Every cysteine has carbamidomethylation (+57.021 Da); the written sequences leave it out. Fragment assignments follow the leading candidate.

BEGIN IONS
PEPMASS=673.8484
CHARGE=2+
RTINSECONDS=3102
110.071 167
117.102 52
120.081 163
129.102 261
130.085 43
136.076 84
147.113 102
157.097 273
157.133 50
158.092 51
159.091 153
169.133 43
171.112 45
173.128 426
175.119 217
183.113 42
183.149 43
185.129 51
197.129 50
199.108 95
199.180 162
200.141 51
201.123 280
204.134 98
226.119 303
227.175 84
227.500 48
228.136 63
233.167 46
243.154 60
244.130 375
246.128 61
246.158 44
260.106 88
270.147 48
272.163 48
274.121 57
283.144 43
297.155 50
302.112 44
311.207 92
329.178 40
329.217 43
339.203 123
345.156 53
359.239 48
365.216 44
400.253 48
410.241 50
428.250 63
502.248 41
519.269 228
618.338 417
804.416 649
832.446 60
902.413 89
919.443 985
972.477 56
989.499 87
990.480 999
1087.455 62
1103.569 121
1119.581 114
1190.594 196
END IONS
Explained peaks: y1 +R (175.119) | y2 +A (246.158) | y3 +L (359.239) | y4 +C (519.269) | y5 +V (618.338) | y6 +W (804.416) | y7 +N(+0.98) (919.443) | y8 +A (990.480) | y9 +L (1103.569) | y10 +S (1190.594) | b2 +GV (157.097) | b3 +S (244.130) | b5 +LA (428.250) | y1-NH3 (158.092) | y4-NH3 (502.248) | y7-NH3 (902.413) | b3-H2O (226.119) | b4-H2O (339.203) | b5-H2O (410.241) | a2 (129.102) | a5 (400.253) | int(LA-CO) (157.133) | int(SL-CO) (173.128) | int(SL-H2O) (183.113) | int(LA) (185.129) | int(SL) (201.123) | int(CL-CO) (246.128) | int(VC) (260.106) | int(CL) (274.121) | int(N(+0.98)W) (302.112) | int(CLA) (345.156) | Imm-W (159.091)
Proposed sequence: GVSLAN(+0.98)WVCLAR - 99%
Calculated monoisotopic mass: 1345.6813 Da; Precursor error: +0.7 ppm; Matched intensity: 75%; Backbone bonds with an ion: 10 of 11; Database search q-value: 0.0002; Neutral mass: 1345.682 Da; Order taken from the database: G1-V2

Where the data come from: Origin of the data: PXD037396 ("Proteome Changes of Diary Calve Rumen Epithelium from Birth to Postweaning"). The sample under study is from Bos taurus. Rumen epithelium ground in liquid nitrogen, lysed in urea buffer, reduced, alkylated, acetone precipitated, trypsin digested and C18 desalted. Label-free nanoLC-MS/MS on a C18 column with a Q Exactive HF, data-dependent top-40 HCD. Sample conditions: strain: Holstein; material: rumen epithelium. The proteins were cleaved with trypsin. Acquisition details: instrument Q Exactive HF, fragmentation HCD.